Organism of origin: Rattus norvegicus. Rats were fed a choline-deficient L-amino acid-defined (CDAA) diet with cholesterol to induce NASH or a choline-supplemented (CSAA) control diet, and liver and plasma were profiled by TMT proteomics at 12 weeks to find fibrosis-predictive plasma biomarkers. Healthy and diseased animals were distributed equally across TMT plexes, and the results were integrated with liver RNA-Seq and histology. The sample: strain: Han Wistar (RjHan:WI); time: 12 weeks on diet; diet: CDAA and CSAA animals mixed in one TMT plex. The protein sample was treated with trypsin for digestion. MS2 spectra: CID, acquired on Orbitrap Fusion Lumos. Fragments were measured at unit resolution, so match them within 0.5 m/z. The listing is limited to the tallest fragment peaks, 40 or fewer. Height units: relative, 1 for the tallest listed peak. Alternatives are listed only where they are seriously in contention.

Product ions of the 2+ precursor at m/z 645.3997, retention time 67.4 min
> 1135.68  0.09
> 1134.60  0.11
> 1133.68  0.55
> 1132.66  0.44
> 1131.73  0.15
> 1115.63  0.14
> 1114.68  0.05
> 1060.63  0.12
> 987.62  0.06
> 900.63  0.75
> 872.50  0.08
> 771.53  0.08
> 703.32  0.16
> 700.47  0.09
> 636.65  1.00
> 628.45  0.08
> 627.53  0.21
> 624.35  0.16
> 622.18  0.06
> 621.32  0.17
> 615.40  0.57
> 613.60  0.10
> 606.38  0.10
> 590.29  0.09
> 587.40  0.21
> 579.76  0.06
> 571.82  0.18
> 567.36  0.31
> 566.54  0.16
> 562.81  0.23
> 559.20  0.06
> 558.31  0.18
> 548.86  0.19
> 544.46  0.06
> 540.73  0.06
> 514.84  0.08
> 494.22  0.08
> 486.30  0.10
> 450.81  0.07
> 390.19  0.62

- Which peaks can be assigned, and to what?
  {"390.19": "y4", "450.81": "b4++", "486.30": "b5++", "514.84": "b6++", "558.31": "b7++", "587.40": "b1", "590.29": "y6", "636.65": "precursor-H2O++", "700.47": "b2", "703.32": "y7", "771.53": "b3", "900.63": "b4", "1115.63": "b7"}

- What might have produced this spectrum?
  [TMT6plex]-K[TMT6plex]IAEAGSR (99%)

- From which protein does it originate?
  Catenin alpha-2 (Ctnna2, A0ABK0LFY4), residues 760 to 767; it is shared, with other genes numbering 1.

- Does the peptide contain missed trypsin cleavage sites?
  1 skipped, after K1.

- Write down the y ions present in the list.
  y4, y6 and y7.

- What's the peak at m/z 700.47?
  The signal at m/z 700.47 corresponds to b2, namely the first 2 residues (KI), charge 1+.